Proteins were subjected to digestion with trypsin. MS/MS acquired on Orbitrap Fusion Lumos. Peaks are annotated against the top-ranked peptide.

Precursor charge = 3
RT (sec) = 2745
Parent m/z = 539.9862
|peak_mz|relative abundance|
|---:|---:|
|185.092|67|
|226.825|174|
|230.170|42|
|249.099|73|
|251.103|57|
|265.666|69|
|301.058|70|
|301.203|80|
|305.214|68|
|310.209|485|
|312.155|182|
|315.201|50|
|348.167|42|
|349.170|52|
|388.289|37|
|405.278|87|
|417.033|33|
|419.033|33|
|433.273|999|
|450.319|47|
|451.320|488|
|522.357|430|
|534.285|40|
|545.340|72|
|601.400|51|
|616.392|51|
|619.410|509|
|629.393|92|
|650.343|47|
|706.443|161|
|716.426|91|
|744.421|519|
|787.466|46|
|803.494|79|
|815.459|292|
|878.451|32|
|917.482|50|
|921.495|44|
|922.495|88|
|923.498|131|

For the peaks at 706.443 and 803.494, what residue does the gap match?
Between the peaks lies a gap of 97.051, matching proline (P), for which the residue mass is 97.053.

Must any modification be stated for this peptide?
Yes, as follows: a TMTpro tag on the N-terminus and a TMTpro tag on K10.

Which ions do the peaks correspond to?
* 433.27 = b1+
* 744.42 = b4+
* 619.41 = y3+
* 451.32 = y1+
* 310.21 = y3++
* 522.36 = y2+
* 815.46 = b5+
* 312.16 = PVD internal
* 706.44 = y4+
* 629.39 = b3+
* 716.43 = a4+
* 405.28 = a1+
* 803.49 = y5+
* 305.21 = whole tag
* 185.09 = PS internal
* 601.40 = a3+
* 787.47 = a5+

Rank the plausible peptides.
[+304.2071]-QPVDAPSPAK[+304.2071], high, 99%

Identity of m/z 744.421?
That peak, m/z 744.421, is b4+: the first 4 residues (QPVD), charge 1+.

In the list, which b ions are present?
b1, b3, b4 and b5.

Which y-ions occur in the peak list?
y1, y2, y3, y4 and y5.

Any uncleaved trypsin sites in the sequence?
No.